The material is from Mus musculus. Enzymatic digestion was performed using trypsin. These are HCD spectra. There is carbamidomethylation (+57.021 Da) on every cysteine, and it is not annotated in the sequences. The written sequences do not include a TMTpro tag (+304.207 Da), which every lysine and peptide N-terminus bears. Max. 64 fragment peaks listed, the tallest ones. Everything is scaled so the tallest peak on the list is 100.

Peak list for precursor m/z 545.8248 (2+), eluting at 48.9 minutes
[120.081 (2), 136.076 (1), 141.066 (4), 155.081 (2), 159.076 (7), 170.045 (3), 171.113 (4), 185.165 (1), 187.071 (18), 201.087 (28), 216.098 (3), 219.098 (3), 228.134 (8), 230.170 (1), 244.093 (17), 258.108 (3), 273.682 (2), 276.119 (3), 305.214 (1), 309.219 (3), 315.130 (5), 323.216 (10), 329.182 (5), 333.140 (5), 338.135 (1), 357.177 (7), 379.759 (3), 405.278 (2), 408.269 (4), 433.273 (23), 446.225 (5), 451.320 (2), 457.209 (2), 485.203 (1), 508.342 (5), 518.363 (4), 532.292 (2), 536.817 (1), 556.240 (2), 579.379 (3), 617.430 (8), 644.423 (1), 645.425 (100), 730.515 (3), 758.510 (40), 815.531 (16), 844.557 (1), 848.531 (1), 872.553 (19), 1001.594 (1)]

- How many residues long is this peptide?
  8 residues.

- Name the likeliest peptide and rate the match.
    QLVIGGEA (0.99)

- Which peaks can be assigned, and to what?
  159.076 is GE-CO internal, 171.113 is IG internal, 187.071 is GE internal, 201.087 is y2-H2O, 219.098 is y2, 228.134 is IGG internal, 244.093 is GGE internal, 258.108 is y3-H2O, 276.119 is y3, 305.214 is cleaved tag, 315.130 is y4-H2O, 333.140 is y4, 357.177 is IGGE internal, 405.278 is a1, 433.273 is b1, 446.225 is y5, 518.363 is a2, 536.817 is parent-H2O^2+, 617.430 is a3, 645.425 is b3, 730.515 is a4, 758.510 is b4, 815.531 is b5, 844.557 is a6, 872.553 is b6, 1001.594 is b7

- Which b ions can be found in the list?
  b1, b3, b4, b5, b6 and b7.

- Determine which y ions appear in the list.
  y2, y3, y4 and y5.

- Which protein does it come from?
  Beta-hexosaminidase subunit beta (Hexb, P20060), residues 458 to 465.